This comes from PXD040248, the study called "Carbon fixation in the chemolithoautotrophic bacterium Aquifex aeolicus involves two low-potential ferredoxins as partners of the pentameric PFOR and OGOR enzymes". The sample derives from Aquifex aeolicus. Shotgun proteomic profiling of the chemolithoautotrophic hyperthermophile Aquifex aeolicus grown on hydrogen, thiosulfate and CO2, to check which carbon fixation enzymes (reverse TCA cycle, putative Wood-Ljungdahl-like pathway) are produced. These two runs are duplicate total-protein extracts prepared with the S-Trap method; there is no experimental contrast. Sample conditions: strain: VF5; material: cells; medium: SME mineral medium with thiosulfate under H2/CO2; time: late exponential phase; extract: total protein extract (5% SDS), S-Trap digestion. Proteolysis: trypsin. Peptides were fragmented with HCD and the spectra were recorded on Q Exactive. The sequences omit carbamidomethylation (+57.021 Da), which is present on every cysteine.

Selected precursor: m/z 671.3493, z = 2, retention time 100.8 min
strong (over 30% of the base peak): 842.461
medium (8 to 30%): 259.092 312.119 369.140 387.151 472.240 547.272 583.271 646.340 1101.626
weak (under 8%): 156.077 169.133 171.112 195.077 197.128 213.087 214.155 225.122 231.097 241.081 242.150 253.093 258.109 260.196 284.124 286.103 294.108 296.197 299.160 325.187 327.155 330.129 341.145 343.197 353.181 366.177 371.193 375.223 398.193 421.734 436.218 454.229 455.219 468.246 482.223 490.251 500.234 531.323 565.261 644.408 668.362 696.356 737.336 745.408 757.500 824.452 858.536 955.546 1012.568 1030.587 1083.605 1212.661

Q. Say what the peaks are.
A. 842.461 is y8, 312.119 is b3-H2O, 369.140 is b4-H2O, 387.151 is b4, 646.340 is y6, 583.271 is int PVVGDD, 472.240 is y4-H2O, 547.272 is y5, 259.092 is b2, 1083.605 is y11, 231.097 is a2, 1012.568 is y10, 242.150 is int AGI, 241.081 is b2-H2O, 696.356 is b7, 197.128 is int PV, 421.734 is y8^2, 500.234 is b5, 260.196 is y2, 169.133 is int PV-CO, 824.452 is y8-H2O, 468.246 is int PVVGD, 745.408 is y7, 330.129 is b3, 296.197 is int PVV, 375.223 is y3, 668.362 is a7, 371.193 is int EAGI, 955.546 is y9, 258.109 is int EAG, 482.223 is b5-H2O, 490.251 is y4, 171.112 is int GI

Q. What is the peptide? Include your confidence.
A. EEAGIPVVGDDIK [high]

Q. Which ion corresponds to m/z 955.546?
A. Ion: y9. m/z: 955.546. Corresponds to the last 9 residues (IPVVGDDIK), charge 1+.

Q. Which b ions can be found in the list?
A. b2, b3, b4, b5 and b7.

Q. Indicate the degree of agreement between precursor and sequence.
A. The mass error is +1.3 ppm, as the calculated m/z is 671.3485.

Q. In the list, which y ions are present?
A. y2, y3, y4, y5, y6, y7, y8, y9, y10 and y11.